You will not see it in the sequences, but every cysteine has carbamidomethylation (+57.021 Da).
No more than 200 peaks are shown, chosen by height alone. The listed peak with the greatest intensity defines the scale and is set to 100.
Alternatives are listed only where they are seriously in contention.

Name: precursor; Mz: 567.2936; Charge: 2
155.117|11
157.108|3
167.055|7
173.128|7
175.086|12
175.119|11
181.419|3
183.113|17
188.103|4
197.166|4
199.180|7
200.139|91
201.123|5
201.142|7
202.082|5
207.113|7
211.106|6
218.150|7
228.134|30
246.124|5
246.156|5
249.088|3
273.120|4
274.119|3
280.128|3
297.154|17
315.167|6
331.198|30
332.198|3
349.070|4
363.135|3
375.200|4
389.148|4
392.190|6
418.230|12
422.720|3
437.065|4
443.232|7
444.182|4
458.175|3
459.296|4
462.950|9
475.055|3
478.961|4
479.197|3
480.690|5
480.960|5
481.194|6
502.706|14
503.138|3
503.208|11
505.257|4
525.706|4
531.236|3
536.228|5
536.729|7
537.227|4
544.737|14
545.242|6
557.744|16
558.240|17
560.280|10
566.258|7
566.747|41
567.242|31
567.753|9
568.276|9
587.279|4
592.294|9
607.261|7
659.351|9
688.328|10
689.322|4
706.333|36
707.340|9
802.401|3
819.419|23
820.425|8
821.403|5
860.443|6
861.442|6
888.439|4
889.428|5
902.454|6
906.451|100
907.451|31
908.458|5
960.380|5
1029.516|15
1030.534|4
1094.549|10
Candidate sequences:
- NLSINSSSPSK (prob. 99%)
Mods: none
Chemical formula: C46H80N14O19
Monoisotopic mass: 1132.5724 Da
Matched intensity: 51%
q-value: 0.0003
Neutral mass: 1132.573 Da
Peak identities: 173.128 -> int LS-CO, 183.113 -> int LS-H2O, 200.139 -> a2, 201.123 -> int LS, 201.142 -> a2 isotope, 202.082 -> int NS, 211.106 -> b2-NH3, 228.134 -> b2, 297.154 -> b3-H2O, 315.167 -> b3, 331.198 -> y3, 332.198 -> y3 isotope, 418.230 -> y4, 505.257 -> y5, 592.294 -> y6, 688.328 -> y7-H2O, 706.333 -> y7, 707.340 -> y7 isotope, 802.401 -> y8-NH3, 819.419 -> y8, 820.425 -> y8 isotope, 888.439 -> y9-H2O, 889.428 -> y9-NH3, 906.451 -> y9, 907.451 -> y9 isotope, 908.458 -> y9 2nd isotope

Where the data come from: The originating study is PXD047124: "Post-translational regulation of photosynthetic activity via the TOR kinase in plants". The biological material was derived from Nicotiana benthamiana. Sample conditions: material: leaf; treatment: biotin labelling; time: 30 min; extract: streptavidin enrichment of biotinylated proteins. Digestion: trypsin. MS/MS on Q Exactive, fragmentation by HCD.